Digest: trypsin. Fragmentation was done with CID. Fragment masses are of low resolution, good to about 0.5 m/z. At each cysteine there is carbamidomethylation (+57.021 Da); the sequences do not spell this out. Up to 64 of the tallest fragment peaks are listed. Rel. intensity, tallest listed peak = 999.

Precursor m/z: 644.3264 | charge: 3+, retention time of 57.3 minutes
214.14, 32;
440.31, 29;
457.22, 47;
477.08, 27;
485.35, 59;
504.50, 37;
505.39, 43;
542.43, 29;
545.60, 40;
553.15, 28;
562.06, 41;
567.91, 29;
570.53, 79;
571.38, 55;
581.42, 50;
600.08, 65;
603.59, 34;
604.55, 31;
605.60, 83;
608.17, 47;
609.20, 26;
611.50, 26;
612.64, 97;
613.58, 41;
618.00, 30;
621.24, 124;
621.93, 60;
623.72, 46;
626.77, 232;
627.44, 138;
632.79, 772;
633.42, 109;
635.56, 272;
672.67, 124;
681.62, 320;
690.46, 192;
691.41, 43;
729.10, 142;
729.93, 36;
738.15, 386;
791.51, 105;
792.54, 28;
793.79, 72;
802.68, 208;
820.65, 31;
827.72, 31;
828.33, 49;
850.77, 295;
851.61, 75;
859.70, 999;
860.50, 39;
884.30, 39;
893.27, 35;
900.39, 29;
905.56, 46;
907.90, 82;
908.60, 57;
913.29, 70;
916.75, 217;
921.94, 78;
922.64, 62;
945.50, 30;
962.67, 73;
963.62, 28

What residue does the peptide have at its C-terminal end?
The residue is lysine (K).

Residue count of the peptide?
Peptide length = 17 residues.

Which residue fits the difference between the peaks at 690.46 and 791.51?
The spacing of 101.05 matches threonine (T), whose residue mass is 101.05.

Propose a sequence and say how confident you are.
VNNEIRQDGNTGEMILK, 0.99

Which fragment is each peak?
859.70 y15++, 738.15 y13++, 681.62 y12++, 916.75 y16++, 802.68 y14++, 690.46 y6, 729.10 y13-H2O++, 621.24 b11++, 633.42 y5, 791.51 y7, 612.64 b11-H2O++, 962.67 y9, 485.35 b8++, 457.22 b4, 905.56 y8, 691.41 y6 isotope, 504.50 y4, 214.14 b2, 963.62 y9 isotope, 792.54 y7 isotope

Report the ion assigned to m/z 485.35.
At m/z 485.35 the ion is b8++, which denotes the first 8 residues (VNNEIRQD), charge 2+.

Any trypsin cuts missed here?
Missed after R6; count 1.

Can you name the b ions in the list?
b2, b4, b8 and b11.

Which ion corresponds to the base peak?
The signal at m/z 859.70 is annotated y15++: the last 15 residues (NEIRQDGNTGEMILK), charge 2+.